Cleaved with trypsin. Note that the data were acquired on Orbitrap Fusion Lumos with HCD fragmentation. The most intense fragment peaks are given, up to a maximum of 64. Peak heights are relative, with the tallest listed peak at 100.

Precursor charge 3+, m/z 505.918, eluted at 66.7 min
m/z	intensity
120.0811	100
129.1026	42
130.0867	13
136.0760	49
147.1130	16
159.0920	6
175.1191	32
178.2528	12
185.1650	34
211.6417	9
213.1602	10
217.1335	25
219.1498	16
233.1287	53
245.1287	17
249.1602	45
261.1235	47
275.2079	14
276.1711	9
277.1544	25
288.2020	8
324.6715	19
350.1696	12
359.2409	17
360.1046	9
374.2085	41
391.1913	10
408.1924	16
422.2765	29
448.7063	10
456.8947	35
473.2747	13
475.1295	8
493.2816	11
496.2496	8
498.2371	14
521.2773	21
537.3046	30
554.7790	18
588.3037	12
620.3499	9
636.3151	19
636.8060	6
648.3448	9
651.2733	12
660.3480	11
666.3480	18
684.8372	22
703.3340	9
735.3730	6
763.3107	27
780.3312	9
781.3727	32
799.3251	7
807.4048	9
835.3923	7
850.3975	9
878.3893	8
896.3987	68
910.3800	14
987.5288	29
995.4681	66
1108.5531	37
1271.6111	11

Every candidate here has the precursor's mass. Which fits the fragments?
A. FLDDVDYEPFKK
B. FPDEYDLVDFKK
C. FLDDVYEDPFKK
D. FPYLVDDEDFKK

Candidate D, FPYLVDDEDFKK. Matched fragment ions of the b and y series: 5 for A, 9 for B, 5 for C and 23 for D.

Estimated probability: 0.99
Matched peaks: 120.0811: imm(F); 129.1026: y1-H2O+; 130.0867: y1-NH3+; 136.0760: imm(Y); 147.1130: y1+; 185.1650: LV-CO internal; 211.6417: y3++; 213.1602: LV internal; 217.1335: a2+; 233.1287: PY-CO internal; 245.1287: b2+; 249.1602: YL-CO internal; 261.1235: PY internal; 275.2079: y2+; 276.1711: FK internal; 277.1544: YL internal; 324.6715: y5-H2O++; 360.1046: DDE internal; 374.2085: PYL internal; 391.1913: y6++; 408.1924: b3+; 422.2765: y3+; 448.7063: y7++; 456.8947: y11+++; 473.2747: PYLV internal; 475.1295: DDED internal; 493.2816: a4+; 498.2371: y8++; 521.2773: b4+; 537.3046: y4+; 554.7790: y9++; 588.3037: PYLVD internal; 620.3499: b5+; 636.3151: y10++; 666.3480: y5+; 684.8372: y11++; 703.3340: PYLVDD internal; 735.3730: b6+; 781.3727: y6+; 850.3975: b7+; 878.3893: y7-H2O+; 896.3987: y7+; 995.4681: y8+; 1108.5531: y9+; 1271.6111: y10+